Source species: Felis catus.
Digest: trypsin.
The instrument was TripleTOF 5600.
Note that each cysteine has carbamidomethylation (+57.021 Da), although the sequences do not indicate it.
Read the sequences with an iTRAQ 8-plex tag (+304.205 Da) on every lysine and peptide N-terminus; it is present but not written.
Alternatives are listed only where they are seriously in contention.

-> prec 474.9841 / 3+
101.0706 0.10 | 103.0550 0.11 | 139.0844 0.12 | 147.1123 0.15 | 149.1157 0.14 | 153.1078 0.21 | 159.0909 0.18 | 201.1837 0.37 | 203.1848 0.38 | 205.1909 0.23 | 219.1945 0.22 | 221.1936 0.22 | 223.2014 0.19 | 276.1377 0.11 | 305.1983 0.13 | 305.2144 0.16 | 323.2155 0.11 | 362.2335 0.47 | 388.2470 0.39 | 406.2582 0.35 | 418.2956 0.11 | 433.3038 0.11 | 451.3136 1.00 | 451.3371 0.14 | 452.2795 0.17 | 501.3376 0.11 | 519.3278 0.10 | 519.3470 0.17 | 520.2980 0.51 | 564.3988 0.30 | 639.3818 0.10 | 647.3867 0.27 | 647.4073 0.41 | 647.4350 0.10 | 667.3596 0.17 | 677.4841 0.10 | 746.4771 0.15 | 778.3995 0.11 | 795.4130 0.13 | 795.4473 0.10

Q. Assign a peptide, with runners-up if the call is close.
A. TLQVLIK
ID confidence: 85%
Alternatives: TIQVILK (15%)

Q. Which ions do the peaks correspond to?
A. 451.3136 y1 | 647.4073 b3 | 406.2582 b1 | 564.3988 y2 | 519.3470 b2 | 305.2144 tag ion | 746.4771 b4 | 501.3376 b2-H2O | 433.3038 y1-H2O | 677.4841 y3 | 101.0706 imm(Q)

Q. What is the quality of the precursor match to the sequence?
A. The m/z calculates to 474.9883, so the error is -8.9 ppm.